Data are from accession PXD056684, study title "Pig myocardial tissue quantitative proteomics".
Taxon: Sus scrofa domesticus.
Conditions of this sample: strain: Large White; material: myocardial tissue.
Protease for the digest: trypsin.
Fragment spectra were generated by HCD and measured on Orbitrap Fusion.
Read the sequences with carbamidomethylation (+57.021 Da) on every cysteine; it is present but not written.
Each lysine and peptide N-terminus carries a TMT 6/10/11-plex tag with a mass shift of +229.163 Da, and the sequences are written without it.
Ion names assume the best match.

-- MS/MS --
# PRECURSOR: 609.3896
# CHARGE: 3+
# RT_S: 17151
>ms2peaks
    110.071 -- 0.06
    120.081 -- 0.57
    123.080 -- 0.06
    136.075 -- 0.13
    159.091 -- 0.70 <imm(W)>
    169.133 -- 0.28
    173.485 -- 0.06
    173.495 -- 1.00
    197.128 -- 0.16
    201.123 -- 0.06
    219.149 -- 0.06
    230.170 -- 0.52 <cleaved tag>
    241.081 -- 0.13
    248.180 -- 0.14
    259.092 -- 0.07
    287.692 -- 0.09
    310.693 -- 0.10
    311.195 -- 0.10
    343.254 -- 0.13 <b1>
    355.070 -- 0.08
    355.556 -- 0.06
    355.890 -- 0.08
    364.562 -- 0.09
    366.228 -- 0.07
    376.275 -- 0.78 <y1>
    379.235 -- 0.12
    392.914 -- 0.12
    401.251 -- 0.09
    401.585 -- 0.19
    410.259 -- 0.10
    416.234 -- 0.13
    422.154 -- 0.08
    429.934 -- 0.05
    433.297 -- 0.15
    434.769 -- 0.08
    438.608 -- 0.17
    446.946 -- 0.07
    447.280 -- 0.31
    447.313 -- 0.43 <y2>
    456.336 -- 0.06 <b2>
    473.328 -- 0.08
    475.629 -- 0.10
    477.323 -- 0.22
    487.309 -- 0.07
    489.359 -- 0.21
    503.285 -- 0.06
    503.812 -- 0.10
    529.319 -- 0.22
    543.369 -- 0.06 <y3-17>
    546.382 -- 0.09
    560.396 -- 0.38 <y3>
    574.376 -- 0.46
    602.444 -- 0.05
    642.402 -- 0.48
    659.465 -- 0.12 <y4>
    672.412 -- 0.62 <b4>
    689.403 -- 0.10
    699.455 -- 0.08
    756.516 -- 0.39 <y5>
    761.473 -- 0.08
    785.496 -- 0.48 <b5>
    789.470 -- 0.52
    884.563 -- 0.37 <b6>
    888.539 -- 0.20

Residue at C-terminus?
That is lysine (K).

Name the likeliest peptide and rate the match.
ILTDIVWPVIAK
ID confidence: 99%

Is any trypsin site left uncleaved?
Zero missed sites.